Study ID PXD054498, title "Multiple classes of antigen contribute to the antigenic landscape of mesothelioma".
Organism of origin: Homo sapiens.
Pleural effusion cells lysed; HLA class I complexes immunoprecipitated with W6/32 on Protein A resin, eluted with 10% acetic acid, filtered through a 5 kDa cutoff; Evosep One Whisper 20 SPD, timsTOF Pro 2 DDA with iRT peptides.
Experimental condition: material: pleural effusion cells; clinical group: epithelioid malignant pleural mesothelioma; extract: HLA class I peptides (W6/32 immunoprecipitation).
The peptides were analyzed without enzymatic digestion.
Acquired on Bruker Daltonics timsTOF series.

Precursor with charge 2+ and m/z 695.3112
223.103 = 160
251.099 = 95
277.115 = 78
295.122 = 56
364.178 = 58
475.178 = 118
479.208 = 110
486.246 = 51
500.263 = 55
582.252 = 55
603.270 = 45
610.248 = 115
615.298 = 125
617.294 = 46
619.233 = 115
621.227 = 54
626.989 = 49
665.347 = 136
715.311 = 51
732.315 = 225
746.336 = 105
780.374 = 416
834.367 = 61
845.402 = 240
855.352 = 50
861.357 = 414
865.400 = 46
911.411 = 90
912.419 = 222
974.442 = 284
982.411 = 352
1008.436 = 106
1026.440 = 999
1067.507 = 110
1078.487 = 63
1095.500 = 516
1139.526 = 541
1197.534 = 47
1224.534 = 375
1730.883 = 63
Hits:
#1 SYIDMDKELEF (very high, 99%)
Molecular formula: C62H92N12O22S
Monoisotopic mass: 1388.6170 Da
Precursor error: -6.6 ppm
Matched intensity: 67%
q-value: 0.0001
Organism: Homo sapiens
Precursor neutral mass: 1388.608 Da
Residues the ladder does not order: S1-Y2, K7-E8
Fragment annotation: a2 (223.103), b2 (251.099), y2-H2O (277.115), y2 (295.122), b3 (364.178), internal IDMD (475.178), b4 (479.208), internal DKEL (486.246), internal KELE (500.263), a5 (582.252), b5 (610.248), y5 (665.347), y6 (780.374), y7 (911.411), b8 (982.411), y8-H2O (1008.436), y8 (1026.440), a9 (1067.507), b9-NH3 (1078.487), b9 (1095.500), y9 (1139.526), b10 (1224.534)